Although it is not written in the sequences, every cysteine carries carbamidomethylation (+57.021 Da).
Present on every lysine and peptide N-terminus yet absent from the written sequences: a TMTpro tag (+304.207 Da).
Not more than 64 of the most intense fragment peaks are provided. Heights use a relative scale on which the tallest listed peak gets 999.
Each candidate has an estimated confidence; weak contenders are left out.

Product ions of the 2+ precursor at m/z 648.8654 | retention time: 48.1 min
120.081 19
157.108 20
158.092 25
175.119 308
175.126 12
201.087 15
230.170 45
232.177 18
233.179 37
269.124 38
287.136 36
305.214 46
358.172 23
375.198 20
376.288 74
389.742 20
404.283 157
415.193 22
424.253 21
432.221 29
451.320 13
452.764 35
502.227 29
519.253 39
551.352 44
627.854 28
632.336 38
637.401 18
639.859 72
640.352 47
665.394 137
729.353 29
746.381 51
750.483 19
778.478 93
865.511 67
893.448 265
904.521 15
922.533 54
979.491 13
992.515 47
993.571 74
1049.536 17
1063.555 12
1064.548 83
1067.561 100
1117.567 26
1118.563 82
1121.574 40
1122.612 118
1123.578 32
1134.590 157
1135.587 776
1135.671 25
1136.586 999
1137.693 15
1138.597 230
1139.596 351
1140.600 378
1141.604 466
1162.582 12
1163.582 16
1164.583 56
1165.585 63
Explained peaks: imm. F at 120.081, y1-H2O at 157.108, y1-NH3 at 158.092, y1 at 175.119, y2-NH3 at 287.136, cleaved tag at 305.214, y3-NH3 at 358.172, y3 at 375.198, a1 at 376.288, b1 at 404.283, y4-NH3 at 415.193, y4 at 432.221, y5-NH3 at 502.227, y5 at 519.253, b2 at 551.352, y6 at 632.336, a3 at 637.401, prec-H2O^2+ at 639.859, prec-NH3^2+ at 640.352, b3 at 665.394, y7-NH3 at 729.353, y7 at 746.381, a4 at 750.483, b4 at 778.478, b5 at 865.511, y8 at 893.448, b6-H2O at 904.521, b6 at 922.533, b7 at 993.571, b8 at 1122.612
Proposed sequence: VFNLSGAER [0.99]
Elemental formula: C51[13C]7H94N14[15N]2O17 | Mass error: +0.3 ppm | Backbone bonds with an ion: 8 of 8 | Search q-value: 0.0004 | Protein: Membrane-associated phosphatidylinositol transfer protein 1 (Pitpnm1, O35954) | Position in protein: 125-133 | Organism: Mus musculus | Neutral mass: 1295.716 Da | Peptide ends: one end was not made by the enzyme | Order not fixed by the main ion series: none

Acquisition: Sample species: Mus musculus. Recorded for this sample: extract: streptavidin-enriched biotinylated proteins; fraction: fraction 8. Proteins were subjected to digestion with trypsin. Acquired with HCD fragmentation.